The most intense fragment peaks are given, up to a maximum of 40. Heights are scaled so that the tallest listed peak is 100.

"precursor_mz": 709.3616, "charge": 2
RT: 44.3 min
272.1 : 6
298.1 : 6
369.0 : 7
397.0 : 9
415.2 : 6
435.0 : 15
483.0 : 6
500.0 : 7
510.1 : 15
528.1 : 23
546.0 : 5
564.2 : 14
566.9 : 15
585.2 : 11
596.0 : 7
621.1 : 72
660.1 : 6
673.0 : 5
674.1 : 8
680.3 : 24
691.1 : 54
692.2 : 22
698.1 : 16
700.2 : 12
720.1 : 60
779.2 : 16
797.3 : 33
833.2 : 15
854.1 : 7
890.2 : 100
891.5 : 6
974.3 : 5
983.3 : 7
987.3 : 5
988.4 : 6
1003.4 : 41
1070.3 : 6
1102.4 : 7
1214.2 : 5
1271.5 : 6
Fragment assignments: 435.0 y5; 564.2 y6 +E; 621.1 y7 +G; 720.1 y8 +V; 833.2 y9 +I; 890.2 y10 +G; 1003.4 y11 +L; 1102.4 y12 +V; 415.2 b4; 528.1 b5 +L; 585.2 b6 +G; 698.1 b7 +I; 797.3 b8 +V; 983.3 b10 +GE; 1070.3 b11 +S; 397.0 b4-H2O; 510.1 b5-H2O; 566.9 b6-H2O; 680.3 b7-H2O; 779.2 b8-H2O; 500.0 a5; 700.2 parent-H2O++
Candidate: EGEVLGIVGESGSGK 99%
Formula: C59H100N16O24 | Theoretical neutral mass: 1416.7096 Da | Bond coverage: 9 of 14 | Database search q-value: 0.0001 | Measured neutral mass: 1416.709 Da | Residues the ladder does not order: E1-E3, G12-K15

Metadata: Digestion protease: trypsin. Mass spectrometer Orbitrap Fusion Lumos, fragmentation CID. Fragment masses are of low resolution, good to about 0.5 m/z.